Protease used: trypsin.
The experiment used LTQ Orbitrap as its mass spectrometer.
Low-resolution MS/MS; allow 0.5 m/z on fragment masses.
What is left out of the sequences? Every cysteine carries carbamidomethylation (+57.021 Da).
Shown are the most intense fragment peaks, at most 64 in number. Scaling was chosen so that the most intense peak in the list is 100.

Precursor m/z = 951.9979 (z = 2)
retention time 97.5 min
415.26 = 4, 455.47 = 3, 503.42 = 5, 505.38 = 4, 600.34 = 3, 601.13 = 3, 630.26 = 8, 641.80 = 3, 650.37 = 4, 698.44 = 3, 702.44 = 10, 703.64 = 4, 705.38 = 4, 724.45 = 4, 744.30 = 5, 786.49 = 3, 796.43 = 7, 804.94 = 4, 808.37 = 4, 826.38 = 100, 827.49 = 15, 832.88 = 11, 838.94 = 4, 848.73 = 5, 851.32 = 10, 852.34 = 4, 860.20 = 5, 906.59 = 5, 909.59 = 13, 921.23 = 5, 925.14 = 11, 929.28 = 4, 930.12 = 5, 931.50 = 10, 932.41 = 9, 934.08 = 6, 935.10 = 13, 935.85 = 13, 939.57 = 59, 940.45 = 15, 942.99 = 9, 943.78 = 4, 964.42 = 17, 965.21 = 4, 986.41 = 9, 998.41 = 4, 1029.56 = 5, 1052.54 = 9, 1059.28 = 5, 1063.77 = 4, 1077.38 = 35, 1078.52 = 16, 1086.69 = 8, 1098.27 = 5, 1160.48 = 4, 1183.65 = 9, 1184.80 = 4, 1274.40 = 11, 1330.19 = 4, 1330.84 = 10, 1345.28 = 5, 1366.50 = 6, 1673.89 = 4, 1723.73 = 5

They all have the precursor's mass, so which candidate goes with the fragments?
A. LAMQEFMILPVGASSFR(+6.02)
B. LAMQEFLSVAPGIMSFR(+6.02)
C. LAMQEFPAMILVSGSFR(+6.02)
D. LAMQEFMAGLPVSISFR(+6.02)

Which one? A, LAMQEFMILPVGASSFR(+6.02). Matched b and y ions by option: 11 for A, 4 for B, 5 for C and 6 for D.

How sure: 99%
Identified fragments: 826.38 (y8) | 939.57 (y9) | 1077.38 (b9) | 964.42 (b8) | 1078.52 (b9 isotope) | 827.49 (y8 isotope) | 940.45 (y9 isotope) | 1330.84 (y12 or b12) | 851.32 (b7) | 1183.65 (y11) | 942.99 (precursor-18^2) | 1052.54 (y10) | 630.26 (y6) | 808.37 (y8-18) | 415.26 (y3) | 1184.80 (y11 isotope) | 852.34 (b7 isotope)